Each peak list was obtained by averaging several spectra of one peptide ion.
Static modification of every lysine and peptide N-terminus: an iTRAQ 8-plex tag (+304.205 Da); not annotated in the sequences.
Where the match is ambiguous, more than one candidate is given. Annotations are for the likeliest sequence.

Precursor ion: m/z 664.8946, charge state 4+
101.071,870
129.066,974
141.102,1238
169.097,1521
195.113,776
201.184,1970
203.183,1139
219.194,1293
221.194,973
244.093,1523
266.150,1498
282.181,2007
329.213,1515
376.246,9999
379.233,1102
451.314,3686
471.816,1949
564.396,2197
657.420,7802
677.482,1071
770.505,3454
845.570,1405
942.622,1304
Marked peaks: {"y1 +K": 451.314, "y2 +L": 564.396, "y3 +L": 677.482, "y5 +PA": 845.570, "y6 +P": 942.622, "y6++": 471.816, "b1 +A": 376.246, "b4 +PIA": 657.420, "b5 +I": 770.505, "int(GA)": 129.066, "int(PA-CO)": 141.102, "int(PA)": 169.097, "int(PP)": 195.113, "int(DQ)": 244.093, "int(PPA)": 266.150, "int(PIA)": 282.181, "int(PPAL)": 379.233, "imm(Q)": 101.071}
Match: APIAILGAEIDQMSPPALLK, probability 90%
PTMs: only the fixed ones
Formula: C107[13C]14H206N28[15N]2O33S
Calculated monoisotopic mass: 2655.5495 Da
Explained intensity: 87%
Residues whose order the peaks leave open: P2-A4, L6-S14, P16-A17

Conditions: Biological source: Arabidopsis thaliana. Method used for fragmentation: HCD.